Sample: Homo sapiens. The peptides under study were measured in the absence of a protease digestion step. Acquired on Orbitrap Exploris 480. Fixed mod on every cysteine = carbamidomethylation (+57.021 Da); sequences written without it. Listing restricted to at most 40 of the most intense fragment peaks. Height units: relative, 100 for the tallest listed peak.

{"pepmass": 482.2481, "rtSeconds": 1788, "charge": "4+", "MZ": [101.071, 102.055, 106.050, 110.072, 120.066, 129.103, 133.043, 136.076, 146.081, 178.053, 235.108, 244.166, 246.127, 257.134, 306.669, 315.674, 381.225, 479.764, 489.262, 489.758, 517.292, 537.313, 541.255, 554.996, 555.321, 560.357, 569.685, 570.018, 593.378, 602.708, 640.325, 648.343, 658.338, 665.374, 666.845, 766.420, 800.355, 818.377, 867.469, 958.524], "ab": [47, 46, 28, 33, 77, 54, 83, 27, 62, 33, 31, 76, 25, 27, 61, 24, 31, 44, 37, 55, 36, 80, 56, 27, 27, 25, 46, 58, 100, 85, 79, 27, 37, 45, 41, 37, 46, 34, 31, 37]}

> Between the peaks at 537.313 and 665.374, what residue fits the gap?
With a residue mass of 128.059, glutamine (Q) matches the gap of 128.061.

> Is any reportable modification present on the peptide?
No.

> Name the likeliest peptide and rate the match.
- ELRCVCLQTTQGVHPK (high, 99%)

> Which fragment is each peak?
244.166: y2 | 381.225: y3 | 537.313: y5 | 665.374: y6 | 766.420: y7 | 867.469: y8 | 658.338: b5 | 129.103: y1-H2O | 648.343: y6-NH3 | 489.262: y9-H2O^2+ | 489.758: y9-NH3^2+ | 541.255: b4-H2O | 640.325: b5-H2O | 800.355: b6-H2O | 102.055: a1 | 101.071: immonium Q | 110.072: immonium H | 133.043: immonium C(cam)